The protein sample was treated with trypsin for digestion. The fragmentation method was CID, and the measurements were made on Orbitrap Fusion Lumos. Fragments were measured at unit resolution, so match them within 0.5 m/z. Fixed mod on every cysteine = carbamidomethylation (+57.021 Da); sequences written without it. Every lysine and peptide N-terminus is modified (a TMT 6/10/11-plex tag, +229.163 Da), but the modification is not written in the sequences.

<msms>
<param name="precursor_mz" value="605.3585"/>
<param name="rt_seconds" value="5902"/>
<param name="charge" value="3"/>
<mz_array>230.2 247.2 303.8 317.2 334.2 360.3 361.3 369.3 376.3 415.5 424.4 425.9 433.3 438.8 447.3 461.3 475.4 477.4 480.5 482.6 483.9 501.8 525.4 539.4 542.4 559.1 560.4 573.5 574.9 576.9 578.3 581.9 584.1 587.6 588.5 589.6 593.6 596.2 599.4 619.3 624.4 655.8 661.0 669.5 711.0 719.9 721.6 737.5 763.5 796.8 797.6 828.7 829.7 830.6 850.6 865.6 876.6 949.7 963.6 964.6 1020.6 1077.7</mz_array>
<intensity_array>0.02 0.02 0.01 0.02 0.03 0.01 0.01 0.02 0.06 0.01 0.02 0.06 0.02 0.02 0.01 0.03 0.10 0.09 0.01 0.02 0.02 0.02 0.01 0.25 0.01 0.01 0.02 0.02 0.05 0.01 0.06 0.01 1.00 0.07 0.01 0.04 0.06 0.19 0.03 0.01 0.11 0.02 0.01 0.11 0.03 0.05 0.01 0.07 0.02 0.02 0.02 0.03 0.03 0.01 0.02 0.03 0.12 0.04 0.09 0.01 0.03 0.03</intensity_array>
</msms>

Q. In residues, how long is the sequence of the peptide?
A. It has 11 residues.

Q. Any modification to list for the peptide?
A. Yes (oxidation on M9).

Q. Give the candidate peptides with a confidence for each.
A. LHLQEVQLM[+15.9949]TK
Conf.: firm

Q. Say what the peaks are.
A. {"y1": 376.3, "y2": 477.4, "y3": 624.4, "y4": 737.5, "y5": 865.6, "b5": 850.6, "b5^2": 425.9, "b6": 949.7, "b6^2": 475.4, "b7": 1077.7, "b7^2": 539.4, "b8^2": 596.2, "b9^2": 669.5, "b10^2": 719.9, "b10-H2O^2": 711.0, "precursor-H2O^3": 599.4}

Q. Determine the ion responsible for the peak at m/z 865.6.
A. The identity of the m/z 865.6 peak is y5: the last 5 residues (QLMTK), charge 1+.